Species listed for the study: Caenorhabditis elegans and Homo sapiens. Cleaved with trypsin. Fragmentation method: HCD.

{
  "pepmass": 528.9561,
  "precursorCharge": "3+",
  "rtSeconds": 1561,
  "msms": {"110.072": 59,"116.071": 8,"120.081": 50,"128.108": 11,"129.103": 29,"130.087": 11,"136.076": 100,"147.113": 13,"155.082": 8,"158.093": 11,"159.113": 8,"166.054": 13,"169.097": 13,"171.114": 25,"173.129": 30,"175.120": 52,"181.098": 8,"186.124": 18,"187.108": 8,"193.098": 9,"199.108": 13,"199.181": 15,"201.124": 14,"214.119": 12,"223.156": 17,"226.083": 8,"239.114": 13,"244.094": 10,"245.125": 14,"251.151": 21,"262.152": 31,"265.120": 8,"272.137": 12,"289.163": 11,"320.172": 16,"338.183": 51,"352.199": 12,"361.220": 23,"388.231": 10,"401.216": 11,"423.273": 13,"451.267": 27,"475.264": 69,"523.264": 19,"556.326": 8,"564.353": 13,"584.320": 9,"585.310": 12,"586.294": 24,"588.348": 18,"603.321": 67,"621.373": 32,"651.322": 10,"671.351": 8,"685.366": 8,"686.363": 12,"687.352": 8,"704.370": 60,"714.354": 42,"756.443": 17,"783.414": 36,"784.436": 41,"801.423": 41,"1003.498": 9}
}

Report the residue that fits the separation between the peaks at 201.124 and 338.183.
Here the gap is 137.059, a match for histidine (H) with its residue mass of 137.059.

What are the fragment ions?
y1 at 175.12, y2 at 262.15, y3 at 361.22, y4 at 475.26, y5 at 603.32, y6 at 704.37, y7 at 801.42, y7^2+ at 401.22, b2 at 201.12, b3 at 338.18, b4 at 451.27, b5 at 564.35, b6 at 621.37, b7 at 784.44, y1-17 at 158.09, y2-17 at 245.13, y5-18 at 585.31, y5-17 at 586.29, y6-18 at 686.36, y7-18 at 783.41, y9-18 at 1003.50, b3-18 at 320.17, a2 at 173.13, a4 at 423.27, a7 at 756.44, int. VS-28 at 159.11, int. VS-18 at 169.10, int. LG at 171.11, int. PT-18 at 181.10, int. NV-28 at 186.12, int. VS at 187.11, int. PT at 199.11, int. NV at 214.12, int. HL-28 at 223.16, int. TH at 239.11, int. HL at 251.15, int. THL at 352.20, immonium H at 110.07, immonium Y at 136.08

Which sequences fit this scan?
  VTHLLGYPTQNVSR | 99%

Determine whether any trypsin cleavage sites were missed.
It has none.

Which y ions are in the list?
y1, y2, y3, y4, y5, y6 and y7.

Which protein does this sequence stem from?
V-set and immunoglobulin domain-containing protein 8 (VSIG8, P0DPA2, Homo sapiens), residues 341 to 354 (other genes whose proteins hold it: 1).

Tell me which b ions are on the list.
b2, b3, b4, b5, b6 and b7.